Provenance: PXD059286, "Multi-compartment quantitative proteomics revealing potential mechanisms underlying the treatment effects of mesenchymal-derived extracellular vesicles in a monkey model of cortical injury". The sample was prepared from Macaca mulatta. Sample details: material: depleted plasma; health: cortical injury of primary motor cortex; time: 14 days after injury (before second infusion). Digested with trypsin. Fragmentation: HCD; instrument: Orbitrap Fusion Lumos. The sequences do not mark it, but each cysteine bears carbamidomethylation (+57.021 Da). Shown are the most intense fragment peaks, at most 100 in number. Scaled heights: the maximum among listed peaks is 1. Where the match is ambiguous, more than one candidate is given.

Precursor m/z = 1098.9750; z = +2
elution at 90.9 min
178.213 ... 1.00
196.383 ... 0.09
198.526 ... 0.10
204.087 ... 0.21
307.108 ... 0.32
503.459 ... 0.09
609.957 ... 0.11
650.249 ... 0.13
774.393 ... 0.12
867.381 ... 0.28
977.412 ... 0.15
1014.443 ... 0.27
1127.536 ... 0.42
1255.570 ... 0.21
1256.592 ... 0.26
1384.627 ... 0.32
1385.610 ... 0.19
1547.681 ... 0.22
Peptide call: AACAQLHDFLQEYGTQGCQ
Estimated probability: 90%
Formula: C92H137N27O32S2 | Precursor error: -0.5 ppm | Matched intensity: 48% | Bonds covered: 7 of 18 | Observed mass: 2195.935 Da
Ions assigned: 307.108 = y2, 650.249 = y6, 867.381 = b8, 1014.443 = b9, 1127.536 = b10, 1255.570 = b11, 1384.627 = b12, 1547.681 = b13